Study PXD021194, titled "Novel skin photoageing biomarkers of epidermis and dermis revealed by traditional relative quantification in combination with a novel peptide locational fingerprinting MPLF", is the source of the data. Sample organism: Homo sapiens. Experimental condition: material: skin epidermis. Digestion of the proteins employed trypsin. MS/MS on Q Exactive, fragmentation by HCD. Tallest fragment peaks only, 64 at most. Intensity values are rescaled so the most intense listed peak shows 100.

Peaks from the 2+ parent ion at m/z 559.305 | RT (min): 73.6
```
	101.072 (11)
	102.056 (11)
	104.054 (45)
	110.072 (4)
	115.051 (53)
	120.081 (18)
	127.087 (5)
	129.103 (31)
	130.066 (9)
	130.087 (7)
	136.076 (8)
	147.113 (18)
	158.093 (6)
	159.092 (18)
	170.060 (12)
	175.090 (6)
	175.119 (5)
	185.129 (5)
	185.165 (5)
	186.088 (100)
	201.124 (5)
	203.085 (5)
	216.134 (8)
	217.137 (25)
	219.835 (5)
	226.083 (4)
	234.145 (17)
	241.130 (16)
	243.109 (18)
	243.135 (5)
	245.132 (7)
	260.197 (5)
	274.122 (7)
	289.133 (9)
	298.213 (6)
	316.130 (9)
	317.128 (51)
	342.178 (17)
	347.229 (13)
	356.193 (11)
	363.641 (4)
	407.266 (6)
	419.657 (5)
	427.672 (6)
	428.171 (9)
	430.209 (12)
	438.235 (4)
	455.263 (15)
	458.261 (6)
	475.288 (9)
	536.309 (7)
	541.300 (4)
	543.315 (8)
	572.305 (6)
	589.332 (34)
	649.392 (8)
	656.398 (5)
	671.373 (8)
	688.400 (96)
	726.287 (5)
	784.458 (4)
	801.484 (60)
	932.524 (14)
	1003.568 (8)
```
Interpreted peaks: 147.113 y(1) +K | 234.145 y(2) +S | 347.229 y(3) +L | 475.288 y(4) +Q | 589.332 y(5) +N | 688.400 y(6) +V | 801.484 y(7) +I | 932.524 y(8) +M | 1003.568 y(9) +A | 115.051 b(1) +(carb)-A | 186.088 b(2) +A | 317.128 b(3) +M | 430.209 b(4) +I | 129.103 y(1)-H2O | 130.087 y(1)-NH3 | 216.134 y(2)-H2O | 458.261 y(4)-NH3 | 572.305 y(5)-NH3 | 671.373 y(6)-NH3 | 784.458 y(7)-NH3 | 158.093 a(2) | 289.133 a(3) | 175.090 AM-CO internal | 201.124 LS internal | 203.085 AM internal | 217.137 MI-CO internal | 243.109 NQ internal | 245.132 MI internal | 342.178 VNQ internal | 356.193 NQL internal | 455.263 IVNQ internal | 101.072 imm(Q) | 104.054 imm(M)
Proposed peptides:
* (carb)-AAMIVNQLSK - fairly confident
PTMs: carbamylation on the N-terminus
Molecular formula: C47H84N14O15S
Matched intensity: 76%
Bond coverage: 9 of 9
Organism: Homo sapiens
Precursor neutral mass: 1116.595 Da
Order taken from the database: none